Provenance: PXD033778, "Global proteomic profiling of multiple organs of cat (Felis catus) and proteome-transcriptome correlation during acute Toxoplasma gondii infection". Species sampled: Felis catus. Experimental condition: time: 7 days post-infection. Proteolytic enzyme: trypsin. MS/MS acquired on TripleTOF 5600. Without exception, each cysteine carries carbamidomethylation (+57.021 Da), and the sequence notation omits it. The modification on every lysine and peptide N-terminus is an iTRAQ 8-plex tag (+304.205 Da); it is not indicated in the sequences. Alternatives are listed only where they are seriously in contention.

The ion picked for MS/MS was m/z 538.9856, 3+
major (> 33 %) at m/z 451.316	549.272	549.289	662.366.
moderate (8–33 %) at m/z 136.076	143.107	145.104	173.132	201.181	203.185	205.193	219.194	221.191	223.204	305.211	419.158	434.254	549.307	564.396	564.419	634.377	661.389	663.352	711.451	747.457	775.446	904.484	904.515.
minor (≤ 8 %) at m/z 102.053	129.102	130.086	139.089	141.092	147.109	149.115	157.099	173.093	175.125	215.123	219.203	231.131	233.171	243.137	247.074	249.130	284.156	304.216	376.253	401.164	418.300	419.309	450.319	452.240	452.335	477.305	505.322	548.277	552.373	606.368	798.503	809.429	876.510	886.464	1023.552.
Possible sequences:
- EDILEFIK (firm)
Modifications: only the fixed ones; Chemical formula: C61[13C]14H123N15[15N]2O21; Calculated monoisotopic mass: 1613.9490 Da; Mass error: -8.7 ppm; Intensity explained: 40%; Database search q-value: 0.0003; Protein's organism: Felis catus; Neutral mass: 1613.935 Da
Identified fragments:
Imm-E	102.053
whole tag	305.211
b1	434.254
y1	451.316
y5(2+)	477.305
b2	549.289
y2	564.396
a3	634.377
b3	662.366
a4	747.457
b4	775.446
b5	904.484